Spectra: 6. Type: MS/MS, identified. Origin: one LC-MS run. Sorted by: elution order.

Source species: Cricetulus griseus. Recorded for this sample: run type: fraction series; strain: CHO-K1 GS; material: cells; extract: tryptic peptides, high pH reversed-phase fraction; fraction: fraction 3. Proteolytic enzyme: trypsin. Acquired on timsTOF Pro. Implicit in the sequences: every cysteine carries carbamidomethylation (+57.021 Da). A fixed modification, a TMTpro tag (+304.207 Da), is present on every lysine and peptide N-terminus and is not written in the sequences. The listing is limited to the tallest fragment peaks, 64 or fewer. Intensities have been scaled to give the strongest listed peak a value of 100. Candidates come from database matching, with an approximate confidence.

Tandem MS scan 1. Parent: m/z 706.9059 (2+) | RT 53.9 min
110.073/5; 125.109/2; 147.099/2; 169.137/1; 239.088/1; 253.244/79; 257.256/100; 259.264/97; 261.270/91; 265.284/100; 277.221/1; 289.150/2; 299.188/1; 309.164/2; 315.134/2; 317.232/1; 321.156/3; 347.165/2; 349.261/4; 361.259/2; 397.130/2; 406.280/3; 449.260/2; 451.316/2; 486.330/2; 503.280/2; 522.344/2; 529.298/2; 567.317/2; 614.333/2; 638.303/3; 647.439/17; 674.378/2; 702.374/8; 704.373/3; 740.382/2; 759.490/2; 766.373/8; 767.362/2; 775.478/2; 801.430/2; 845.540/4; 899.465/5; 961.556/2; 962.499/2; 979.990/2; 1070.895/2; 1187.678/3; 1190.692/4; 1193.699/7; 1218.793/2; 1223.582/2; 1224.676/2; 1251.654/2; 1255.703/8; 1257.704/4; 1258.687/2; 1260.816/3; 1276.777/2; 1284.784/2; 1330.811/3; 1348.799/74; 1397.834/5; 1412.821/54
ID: M[+15.9949]DAQPVK
Chance of being right: 90%
Chemical formula: C49[13C]14H107N11[15N]4O18S
Bond coverage: 4 of 6
Assigned peaks: 451.32 is y1; 638.30 is b3; 647.44 is y3; 702.37 is b4-CH4SO; 766.37 is b4; 961.56 is y6; 962.50 is b6

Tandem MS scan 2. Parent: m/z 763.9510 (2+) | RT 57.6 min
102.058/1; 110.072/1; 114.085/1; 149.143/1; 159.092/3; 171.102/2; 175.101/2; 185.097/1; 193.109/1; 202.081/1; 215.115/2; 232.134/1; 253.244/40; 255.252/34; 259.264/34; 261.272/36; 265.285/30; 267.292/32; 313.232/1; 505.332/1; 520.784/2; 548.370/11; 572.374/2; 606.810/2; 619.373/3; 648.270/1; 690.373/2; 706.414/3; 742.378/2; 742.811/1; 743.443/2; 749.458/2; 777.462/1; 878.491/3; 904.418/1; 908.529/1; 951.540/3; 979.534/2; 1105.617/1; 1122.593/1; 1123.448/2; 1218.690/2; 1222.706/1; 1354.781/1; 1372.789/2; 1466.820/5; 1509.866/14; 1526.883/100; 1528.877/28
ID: TVNSATTPK
Chance of being right: 90%
Chemical formula: C54[13C]14H117N13[15N]4O21
Bond coverage: 5 of 8
Assigned peaks: 505.33 is b2; 548.37 is y2; 619.37 is b3; 706.41 is b4; 878.49 is b6; 908.53 is y6; 951.54 is a7; 979.53 is b7

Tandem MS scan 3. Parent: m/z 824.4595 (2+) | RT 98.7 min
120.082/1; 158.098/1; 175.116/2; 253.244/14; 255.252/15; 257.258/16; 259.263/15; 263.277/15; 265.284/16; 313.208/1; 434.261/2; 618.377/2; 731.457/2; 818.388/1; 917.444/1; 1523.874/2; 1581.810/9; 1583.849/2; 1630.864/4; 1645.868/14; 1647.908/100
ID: EALIVGGVGCNVR
Chance of being right: 90%
Chemical formula: C64[13C]7H123N19[15N]2O21S
Bond coverage: 5 of 12
Assigned peaks: 175.12 is y1; 434.26 is b1; 618.38 is b3; 731.46 is b4; 818.39 is y8; 917.44 is y9; 1647.91 is p

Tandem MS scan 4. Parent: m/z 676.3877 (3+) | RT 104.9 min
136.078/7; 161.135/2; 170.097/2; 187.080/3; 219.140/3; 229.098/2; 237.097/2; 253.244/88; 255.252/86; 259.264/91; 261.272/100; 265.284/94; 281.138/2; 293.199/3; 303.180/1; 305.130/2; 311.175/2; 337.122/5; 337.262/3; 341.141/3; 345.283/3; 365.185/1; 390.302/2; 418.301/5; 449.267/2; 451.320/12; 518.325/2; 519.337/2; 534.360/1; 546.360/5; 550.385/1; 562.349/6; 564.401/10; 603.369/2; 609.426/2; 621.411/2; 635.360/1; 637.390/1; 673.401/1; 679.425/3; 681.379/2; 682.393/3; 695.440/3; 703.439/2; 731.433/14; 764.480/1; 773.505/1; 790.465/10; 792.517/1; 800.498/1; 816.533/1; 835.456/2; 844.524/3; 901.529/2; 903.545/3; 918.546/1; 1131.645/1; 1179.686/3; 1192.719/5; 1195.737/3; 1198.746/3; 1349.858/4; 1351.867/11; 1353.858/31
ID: LQGQITEGSNMIK
Chance of being right: 90%
Chemical formula: C75[13C]14H153N19[15N]4O27S
Bond coverage: 9 of 12
Assigned peaks: 390.30 is a1; 418.30 is b1; 451.32 is y1; 546.36 is b2; 564.40 is y2; 603.37 is b3; 695.44 is y3; 703.44 is a4; 731.43 is b4; 844.52 is b5; 1131.65 is b8

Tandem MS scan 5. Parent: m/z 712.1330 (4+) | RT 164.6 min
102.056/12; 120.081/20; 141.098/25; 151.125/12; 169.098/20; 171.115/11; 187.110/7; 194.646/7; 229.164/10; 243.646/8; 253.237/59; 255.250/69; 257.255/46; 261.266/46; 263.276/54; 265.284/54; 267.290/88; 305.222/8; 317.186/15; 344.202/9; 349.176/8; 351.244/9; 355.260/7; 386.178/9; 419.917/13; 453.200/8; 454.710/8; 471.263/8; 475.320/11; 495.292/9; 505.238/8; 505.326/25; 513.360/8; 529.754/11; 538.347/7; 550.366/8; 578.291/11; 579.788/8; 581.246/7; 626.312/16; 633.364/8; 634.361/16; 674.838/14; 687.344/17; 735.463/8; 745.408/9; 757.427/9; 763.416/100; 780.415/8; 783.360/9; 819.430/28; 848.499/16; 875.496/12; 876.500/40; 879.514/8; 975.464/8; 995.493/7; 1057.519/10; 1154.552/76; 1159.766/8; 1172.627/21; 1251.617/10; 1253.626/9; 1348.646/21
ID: SLEEILNSIPPPPPPAMASEAGAPR
Chance of being right: 90%
Chemical formula: C120[13C]7H206N30[15N]2O39S
Bond coverage: 10 of 24
Assigned peaks: 102.06 is Imm-E; 471.26 is y5; 505.33 is b2; 626.31 is y13^2+; 634.36 is b3; 674.84 is y14^2+; 687.34 is y7; 745.41 is b4-H2O; 763.42 is b4; 819.43 is y17-H2O^2+; 876.50 is b5; 1057.52 is y11; 1154.55 is y12; 1172.63 is b8-H2O; 1251.62 is y13; 1348.65 is y14

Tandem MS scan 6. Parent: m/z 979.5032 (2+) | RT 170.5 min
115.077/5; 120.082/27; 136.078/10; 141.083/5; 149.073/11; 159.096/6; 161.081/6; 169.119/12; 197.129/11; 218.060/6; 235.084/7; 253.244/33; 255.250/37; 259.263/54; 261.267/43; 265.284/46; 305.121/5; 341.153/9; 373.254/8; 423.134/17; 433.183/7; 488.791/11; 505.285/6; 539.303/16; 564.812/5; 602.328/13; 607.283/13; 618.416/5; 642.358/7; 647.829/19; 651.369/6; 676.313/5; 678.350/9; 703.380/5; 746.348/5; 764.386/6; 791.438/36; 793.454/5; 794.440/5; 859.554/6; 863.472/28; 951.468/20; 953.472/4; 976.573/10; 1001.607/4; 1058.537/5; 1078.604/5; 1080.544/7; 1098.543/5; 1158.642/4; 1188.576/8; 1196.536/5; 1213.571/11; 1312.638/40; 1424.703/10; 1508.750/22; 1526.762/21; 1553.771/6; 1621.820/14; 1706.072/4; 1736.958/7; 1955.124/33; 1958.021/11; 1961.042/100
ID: VCNICFDVLTLGGVS
Chance of being right: 99%
Chemical formula: C79[13C]7H141N19[15N]2O26S2
Bond coverage: 7 of 14
Assigned peaks: 120.08 is Imm-F; 423.13 is internal CFD; 678.35 is b3; 791.44 is b4; 951.47 is b5; 1080.54 is b6-H2O; 1098.54 is b6; 1196.54 is b7-NH3; 1213.57 is b7; 1312.64 is b8; 1508.75 is b10-H2O; 1526.76 is b10; 1621.82 is b11-H2O